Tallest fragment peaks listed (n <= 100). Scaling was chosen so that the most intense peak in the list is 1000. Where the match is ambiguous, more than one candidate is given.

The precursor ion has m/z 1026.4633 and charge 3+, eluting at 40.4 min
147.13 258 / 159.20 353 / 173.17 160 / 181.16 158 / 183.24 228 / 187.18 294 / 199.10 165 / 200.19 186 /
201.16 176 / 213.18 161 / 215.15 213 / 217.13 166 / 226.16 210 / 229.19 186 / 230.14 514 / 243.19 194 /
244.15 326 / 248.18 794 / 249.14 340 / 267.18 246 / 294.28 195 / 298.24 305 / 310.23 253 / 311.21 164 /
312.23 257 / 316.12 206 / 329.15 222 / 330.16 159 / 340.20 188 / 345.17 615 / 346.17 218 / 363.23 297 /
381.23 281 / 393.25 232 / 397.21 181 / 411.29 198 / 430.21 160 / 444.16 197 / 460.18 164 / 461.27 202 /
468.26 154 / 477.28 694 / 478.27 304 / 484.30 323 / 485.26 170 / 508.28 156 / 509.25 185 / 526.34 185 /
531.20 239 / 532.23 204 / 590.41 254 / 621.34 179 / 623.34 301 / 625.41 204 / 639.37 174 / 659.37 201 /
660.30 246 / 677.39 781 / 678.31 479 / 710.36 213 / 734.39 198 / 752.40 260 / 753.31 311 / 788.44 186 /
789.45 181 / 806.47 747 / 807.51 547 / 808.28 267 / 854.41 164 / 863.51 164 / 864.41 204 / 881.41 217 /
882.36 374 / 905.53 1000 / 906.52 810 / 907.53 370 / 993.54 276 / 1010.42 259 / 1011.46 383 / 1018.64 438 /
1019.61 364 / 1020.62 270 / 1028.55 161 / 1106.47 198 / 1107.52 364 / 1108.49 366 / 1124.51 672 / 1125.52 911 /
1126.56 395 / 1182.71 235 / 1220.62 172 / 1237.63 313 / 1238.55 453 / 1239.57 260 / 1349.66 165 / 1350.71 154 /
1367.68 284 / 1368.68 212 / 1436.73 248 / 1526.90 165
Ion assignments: 905.53 [y8] | 248.18 [y2] | 677.39 [y6] | 806.47 [y7] | 477.28 [y4] | 1124.51 [b9] | 1018.64 [y9] | 1107.52 [b9-NH3] | 244.15 [b2] | 1237.63 [b10] | 478.27 [y4 M+1] | 623.34 [b5] | 363.23 [y3] | 752.40 [b6] | 1010.42 [b8] | 147.13 [y1] | 312.23 [b5 2+] | 590.41 [y5] | 329.15 [a3] | 881.41 [b7] | 226.16 [b2-H2O] | 864.41 [b7-NH3] | 659.37 [y6-H2O] | 1106.47 [b9-H2O] | 734.39 [b6-H2O] | 340.20 [b3-NH3] | 788.44 [y7-H2O] | 468.26 [b4-H2O]
Peptide: ENIEHEEENIESVDNDYIVESINDTK (prob. 0.99)
Mods: none | Molecular formula: C128H197N33O55 | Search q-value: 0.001 | Protein match: Heterogeneous nuclear ribonucleoprotein U-like protein 1 (408497, A0A7M7R5A5) | Location: 337-362 | Observed mass: 3076.368 Da | Order not shown by the fragments: E1-N2, I3-H5, E11-Y17

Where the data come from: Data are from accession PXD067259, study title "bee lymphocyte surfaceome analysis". organism=Apis mellifera. Sample details: material: hemocytes; extract: cell-surface tryptic shaving peptides. Proteins were digested with trypsin. Fragmentation by HCD; spectra measured on Orbitrap Exploris 240. Fragment m/z values are accurate only to about 0.5.